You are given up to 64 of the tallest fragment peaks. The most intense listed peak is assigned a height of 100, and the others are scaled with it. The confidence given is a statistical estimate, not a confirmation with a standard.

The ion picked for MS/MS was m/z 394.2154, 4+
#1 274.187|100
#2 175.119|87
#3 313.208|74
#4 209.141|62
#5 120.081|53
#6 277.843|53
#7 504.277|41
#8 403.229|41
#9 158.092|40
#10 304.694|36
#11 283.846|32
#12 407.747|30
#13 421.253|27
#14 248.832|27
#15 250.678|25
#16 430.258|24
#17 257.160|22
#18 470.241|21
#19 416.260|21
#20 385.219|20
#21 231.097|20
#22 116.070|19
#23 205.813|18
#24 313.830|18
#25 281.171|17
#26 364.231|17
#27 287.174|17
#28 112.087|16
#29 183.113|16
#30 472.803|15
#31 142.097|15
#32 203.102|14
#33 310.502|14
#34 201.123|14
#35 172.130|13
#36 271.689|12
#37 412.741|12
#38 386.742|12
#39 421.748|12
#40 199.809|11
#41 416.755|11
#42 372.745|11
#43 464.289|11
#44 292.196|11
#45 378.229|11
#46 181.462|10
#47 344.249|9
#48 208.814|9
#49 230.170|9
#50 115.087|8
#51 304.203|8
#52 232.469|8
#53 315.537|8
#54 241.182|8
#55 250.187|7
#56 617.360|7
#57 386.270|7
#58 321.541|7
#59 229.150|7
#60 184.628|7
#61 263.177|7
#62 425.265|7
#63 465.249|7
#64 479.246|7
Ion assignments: immonium R-NH3 at 112.087 | immonium F at 120.081 | y1-NH3 at 158.092 | y1 at 175.119 | b2+++ at 181.462 | SL-H2O internal at 183.113 | SL internal at 201.123 | TE-CO internal at 203.102 | whole tag at 230.170 | TE internal at 231.097 | y2-NH3 at 257.160 | b2-NH3++ at 263.177 | b2++ at 271.689 | y2 at 274.187 | b3-H3PO4++ at 313.208 | y3-H2O at 385.219 | b1 at 386.270 | b4-H3PO4++ at 386.742 | y3 at 403.229 | b5-H3PO4++ at 430.258 | b5-H2O++ at 470.241 | b5++ at 479.246 | y4 at 504.277 | y5 at 617.360
Possible sequences:
- [+229.1629]-RRT[+79.9663]FSLTEVR (0.95)
Modifications: a TMT 6/10/11-plex tag on the N-terminus and phosphorylation on T3 | Error: -1.0 ppm | Explained intensity: 50% | Cleavages seen: 7 of 9 | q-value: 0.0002 | From protein: Chromosome-associated kinesin KIF4A (KIF4A, O95239) | Neutral mass: 1572.832 Da

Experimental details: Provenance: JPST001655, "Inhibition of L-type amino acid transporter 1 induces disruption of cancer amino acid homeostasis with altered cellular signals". The sample originates from Homo sapiens. Experimental condition: material: biliary tract cancer cells; strain: KKU-213; time: 30 min; extract: Fe(III)-IMAC phosphopeptide enrichment. The digesting enzyme was trypsin. Spectra from Q Exactive.